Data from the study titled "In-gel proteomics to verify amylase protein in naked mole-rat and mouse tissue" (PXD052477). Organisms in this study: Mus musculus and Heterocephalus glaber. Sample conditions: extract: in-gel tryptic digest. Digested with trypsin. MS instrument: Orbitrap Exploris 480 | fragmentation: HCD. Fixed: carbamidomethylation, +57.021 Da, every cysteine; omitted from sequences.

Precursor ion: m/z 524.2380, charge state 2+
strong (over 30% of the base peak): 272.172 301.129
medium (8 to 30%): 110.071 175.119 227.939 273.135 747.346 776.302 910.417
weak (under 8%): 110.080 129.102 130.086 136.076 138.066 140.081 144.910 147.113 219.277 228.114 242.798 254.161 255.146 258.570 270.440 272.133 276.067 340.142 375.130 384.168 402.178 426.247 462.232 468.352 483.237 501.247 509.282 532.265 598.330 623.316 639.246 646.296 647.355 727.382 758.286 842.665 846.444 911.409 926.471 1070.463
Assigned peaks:
110.071  H immonium
136.076  Y immonium
175.119  y_1
254.161  y_2-H2O
255.146  y_2-NH3
272.172  y_2
273.135  a_2
276.067  internal CD
301.129  b_2
384.168  b_3-H2O
402.178  b_3
483.237  b_4-H2O
501.247  b_4
646.296  y_5
747.346  y_6
758.286  b_6-H2O
776.302  b_6
910.417  y_7
Likeliest peptide: HYTVCDPR
Confidence in the match: 99%
Alternatives: nothing close
Modified residues: only the fixed ones
Monoisotopic mass: 1046.4604 Da
Intensity explained: 75%
Bonds covered: 6 of 7
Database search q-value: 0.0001
Protein match: Sorting nexin-15 (Snx15, A0AAX6QYL7)
Location: 12-19
Protein's organism: Heterocephalus glaber
Looks chimeric with: RTPATAEAQHVTYK, 3+, precursor 524.94. Ions: y_1 147.113, b_4 426.247, b_6 598.330, y_5 647.355, y_7 846.444, b_9 926.471